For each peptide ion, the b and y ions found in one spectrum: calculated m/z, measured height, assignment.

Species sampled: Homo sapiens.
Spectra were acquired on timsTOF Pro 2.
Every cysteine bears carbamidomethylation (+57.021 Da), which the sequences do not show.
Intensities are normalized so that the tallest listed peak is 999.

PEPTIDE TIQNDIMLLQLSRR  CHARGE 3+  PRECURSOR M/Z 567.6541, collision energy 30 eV
443.285 999 y7++
565.347 659 y9++
622.861 466 y10++
659.395 186 y5+
679.882 340 y11++
743.912 380 y12++
800.454 533 y13++
885.563 579 y7+
1244.714 173 y10+

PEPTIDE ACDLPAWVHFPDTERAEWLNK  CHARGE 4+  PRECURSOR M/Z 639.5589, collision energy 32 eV
261.156 939 y2+
347.102 999 b3+
374.240 577 y3+
557.239 388 b5+
560.319 680 y4+
573.799 766 y9++
628.276 551 b6+
679.839 706 y11++
753.373 215 y12++
814.355 594 b7+
821.902 982 y13++
871.436 715 y14++
964.476 568 y15++
999.995 388 y16++
1048.521 413 y17++
1050.483 620 b9+
1105.063 190 y18++
1146.590 77 y9+
1358.670 370 y11+

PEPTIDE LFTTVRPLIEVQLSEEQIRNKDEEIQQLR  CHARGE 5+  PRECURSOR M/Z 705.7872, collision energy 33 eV
261.160 517 b2+
329.206 105 y5++
464.784 505 b8++
544.320 325 y4+
585.848 534 b10++
657.404 366 y5+
771.423 465 y12++
799.469 116 b14++
815.477 290 b7+
899.974 105 y14++
915.489 383 y7+
928.561 261 b8+
964.495 366 y15++
1008.011 999 y16++
1064.553 674 y17++
1128.583 732 y18++
1242.638 407 y20++
1272.654 244 y10+

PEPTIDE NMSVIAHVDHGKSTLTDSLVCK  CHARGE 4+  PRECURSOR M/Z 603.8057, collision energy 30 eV
307.143 530 y2+
519.296 55 y4+
721.355 256 y6+
723.375 999 y13++
780.888 554 y14++
822.403 487 y7+
830.422 305 y15++
935.487 329 y8+
991.012 390 y18++
1123.566 140 y10+